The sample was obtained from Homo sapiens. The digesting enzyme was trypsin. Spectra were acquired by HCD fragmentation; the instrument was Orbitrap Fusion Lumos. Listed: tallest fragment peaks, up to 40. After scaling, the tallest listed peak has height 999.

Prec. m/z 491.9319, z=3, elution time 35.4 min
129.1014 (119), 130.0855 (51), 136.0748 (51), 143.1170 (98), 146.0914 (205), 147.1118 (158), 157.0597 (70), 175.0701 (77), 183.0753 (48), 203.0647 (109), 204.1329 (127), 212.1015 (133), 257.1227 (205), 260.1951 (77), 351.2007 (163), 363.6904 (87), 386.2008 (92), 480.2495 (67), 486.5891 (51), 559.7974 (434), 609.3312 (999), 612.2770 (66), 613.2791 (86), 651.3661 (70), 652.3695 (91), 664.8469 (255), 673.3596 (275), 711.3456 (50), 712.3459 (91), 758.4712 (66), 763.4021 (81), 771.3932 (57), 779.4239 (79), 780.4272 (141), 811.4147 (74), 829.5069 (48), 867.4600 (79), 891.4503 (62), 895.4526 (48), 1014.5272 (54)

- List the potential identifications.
  1. (+57.02)-AQVARPGGDTIFGK | 85%

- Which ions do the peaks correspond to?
  - y_1, 147.1118
- y_2, 204.1329
- y_3, 351.2007
- y_9, 891.4503
- y_11++, 559.7974
- y_12++, 609.3312
- y_13++, 673.3596
- b_2, 257.1227
- y_1-H2O, 129.1014
- y_1-NH3, 130.0855
- y_13-NH3++, 664.8469
- int PGG, 212.1015